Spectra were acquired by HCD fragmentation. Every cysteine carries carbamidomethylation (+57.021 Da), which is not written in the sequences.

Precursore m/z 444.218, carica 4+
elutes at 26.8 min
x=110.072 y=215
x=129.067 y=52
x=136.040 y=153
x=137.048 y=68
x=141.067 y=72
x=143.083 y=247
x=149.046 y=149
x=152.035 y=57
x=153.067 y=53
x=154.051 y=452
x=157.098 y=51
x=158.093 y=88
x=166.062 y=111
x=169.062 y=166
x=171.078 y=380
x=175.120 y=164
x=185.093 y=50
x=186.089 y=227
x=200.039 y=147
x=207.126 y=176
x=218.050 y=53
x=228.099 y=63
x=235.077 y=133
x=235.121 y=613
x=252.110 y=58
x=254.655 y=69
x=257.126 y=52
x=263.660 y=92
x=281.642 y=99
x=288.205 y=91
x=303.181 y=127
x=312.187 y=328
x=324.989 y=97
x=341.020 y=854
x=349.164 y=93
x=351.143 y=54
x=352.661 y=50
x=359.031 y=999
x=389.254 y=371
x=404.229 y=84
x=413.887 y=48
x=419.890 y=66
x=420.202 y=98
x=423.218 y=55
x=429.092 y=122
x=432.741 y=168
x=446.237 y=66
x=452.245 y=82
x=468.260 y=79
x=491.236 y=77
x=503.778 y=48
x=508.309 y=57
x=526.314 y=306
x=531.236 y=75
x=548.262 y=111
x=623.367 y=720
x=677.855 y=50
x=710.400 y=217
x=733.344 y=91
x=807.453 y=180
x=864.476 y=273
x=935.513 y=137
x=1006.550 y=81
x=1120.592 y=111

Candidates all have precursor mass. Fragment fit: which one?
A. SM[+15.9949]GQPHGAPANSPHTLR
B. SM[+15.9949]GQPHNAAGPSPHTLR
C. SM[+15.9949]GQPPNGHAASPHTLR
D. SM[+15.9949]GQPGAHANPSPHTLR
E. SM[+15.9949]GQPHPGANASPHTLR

B (SM[+15.9949]GQPHNAAGPSPHTLR). A count of matched b and y ions gives 13 for A, 21 for B, 12 for C, 14 for D and 13 for E.

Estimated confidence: confident
Assigned peaks: immonium H 110.072, internal-AG 129.067, internal-AA 143.083, internal-PS-CO 157.098, y1-NH3 158.093, b2-CH4SO 171.078, y1 175.120, internal-PS 185.093, internal-GQ 186.089, internal-PH-CO 207.126, b3-CH4SO 228.099, b2 235.077, internal-PH 235.121, internal-HN 252.110, y4-H2O++ 254.655, internal-NAA 257.126, y4++ 263.660, y2 288.205, y5-H2O++ 303.181, y5++ 312.187, internal-PHN 349.164, y3 389.254, y7++ 404.229, y12+++ 419.890, internal-GQPH 420.202, y8++ 432.741, y13+++ 452.245, y9++ 468.260, internal-PHNAA 491.236, y10++ 503.778, y4 526.314, internal-PHNAAG 548.262, y5 623.367, y13++ 677.855, y6 710.400, y7 807.453, y8 864.476, y9 935.513, y10 1006.550, y11 1120.592